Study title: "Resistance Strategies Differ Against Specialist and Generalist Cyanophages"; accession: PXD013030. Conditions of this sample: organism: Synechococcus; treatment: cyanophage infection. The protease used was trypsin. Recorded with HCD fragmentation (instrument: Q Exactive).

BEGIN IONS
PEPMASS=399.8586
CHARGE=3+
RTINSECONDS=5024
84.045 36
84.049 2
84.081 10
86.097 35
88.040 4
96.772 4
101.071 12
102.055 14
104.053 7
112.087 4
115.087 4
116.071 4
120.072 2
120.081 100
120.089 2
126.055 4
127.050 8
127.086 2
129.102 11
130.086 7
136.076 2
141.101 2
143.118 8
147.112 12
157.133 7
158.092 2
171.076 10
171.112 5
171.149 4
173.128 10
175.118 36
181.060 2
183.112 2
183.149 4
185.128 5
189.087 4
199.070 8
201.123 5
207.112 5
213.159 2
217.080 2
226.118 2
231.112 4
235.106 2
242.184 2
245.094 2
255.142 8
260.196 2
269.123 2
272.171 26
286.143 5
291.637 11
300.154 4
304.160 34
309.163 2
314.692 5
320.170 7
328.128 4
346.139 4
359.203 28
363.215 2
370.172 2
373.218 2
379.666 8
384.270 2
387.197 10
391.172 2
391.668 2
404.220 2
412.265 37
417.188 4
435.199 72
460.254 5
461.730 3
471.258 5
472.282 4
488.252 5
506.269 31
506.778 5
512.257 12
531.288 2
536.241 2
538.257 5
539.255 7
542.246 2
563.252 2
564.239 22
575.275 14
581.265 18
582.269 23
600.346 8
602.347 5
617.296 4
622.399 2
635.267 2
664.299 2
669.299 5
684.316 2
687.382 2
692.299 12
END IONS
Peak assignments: imm(F) 120.081; b3 435.199; y1 175.118; imm(E-H2O) 84.045; y4 506.269; y3 359.203; y2 272.171; b4 564.239; imm(E) 102.055; b5 692.299; imm(Q) 101.071; y2-NH3 255.142; b2 320.170; imm(R-NH3) 112.087; y5-NH3 617.296; imm(D) 88.040; b3-H2O 417.188; imm(Y) 136.076; y1-NH3 158.092; a4 536.241; a5 664.299
Proposed peptides:
#1 RYDEQFSPR - high
Mods: none
Formula: C52H76N16O17
Theoretical neutral mass: 1196.5574 Da
Mass error: -2.9 ppm
Cleavages seen: 7 of 8
Precursor neutral mass: 1196.554 Da
Residues whose order the peaks leave open: R1-Y2